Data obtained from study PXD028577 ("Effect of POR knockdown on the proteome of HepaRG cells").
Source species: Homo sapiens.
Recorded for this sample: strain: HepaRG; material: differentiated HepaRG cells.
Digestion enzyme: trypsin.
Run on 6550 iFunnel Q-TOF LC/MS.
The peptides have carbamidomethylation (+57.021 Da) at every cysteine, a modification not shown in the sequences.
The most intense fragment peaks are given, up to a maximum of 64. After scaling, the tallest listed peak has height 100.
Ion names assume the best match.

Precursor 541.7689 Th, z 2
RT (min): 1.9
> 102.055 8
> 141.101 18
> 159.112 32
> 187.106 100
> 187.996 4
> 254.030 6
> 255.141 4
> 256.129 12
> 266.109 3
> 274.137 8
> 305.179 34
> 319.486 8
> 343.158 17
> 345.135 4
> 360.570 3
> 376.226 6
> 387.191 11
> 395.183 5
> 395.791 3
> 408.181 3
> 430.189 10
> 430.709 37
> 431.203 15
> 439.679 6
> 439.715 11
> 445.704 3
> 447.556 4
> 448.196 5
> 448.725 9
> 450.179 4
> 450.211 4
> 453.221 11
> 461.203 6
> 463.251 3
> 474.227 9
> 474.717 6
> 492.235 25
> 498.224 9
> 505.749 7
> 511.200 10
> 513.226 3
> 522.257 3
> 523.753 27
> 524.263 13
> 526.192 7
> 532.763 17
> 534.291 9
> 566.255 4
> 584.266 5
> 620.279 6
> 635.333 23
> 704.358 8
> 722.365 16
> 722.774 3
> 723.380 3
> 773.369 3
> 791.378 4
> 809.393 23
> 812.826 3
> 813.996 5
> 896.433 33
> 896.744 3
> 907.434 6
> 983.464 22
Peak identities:
305.179	y3
376.226	y4
463.251	y5
534.291	y6
635.333	y7
722.365	y8
809.393	y9
896.433	y10
448.725	y10 2+
983.464	y11
492.235	y11 2+
187.106	b2
274.137	b3
448.196	b5
620.279	b7
704.358	y8-H2O
791.378	y9-H2O
439.715	y10-H2O 2+
256.129	b3-H2O
343.158	b4-H2O
430.189	b5-H2O
159.112	a2
532.763	parent-H2O 2+
Best hit: VSSSSTASASAK
Estimated confidence: 99%
Molecular formula: C42H75N13O20; Precursor error: -1.7 ppm; From protein: Hydroxyacyl-coenzyme A dehydrogenase, mitochondrial (HADH, Q16836); Residues: 12-23; Protein's organism: Homo sapiens; Observed mass: 1081.523 Da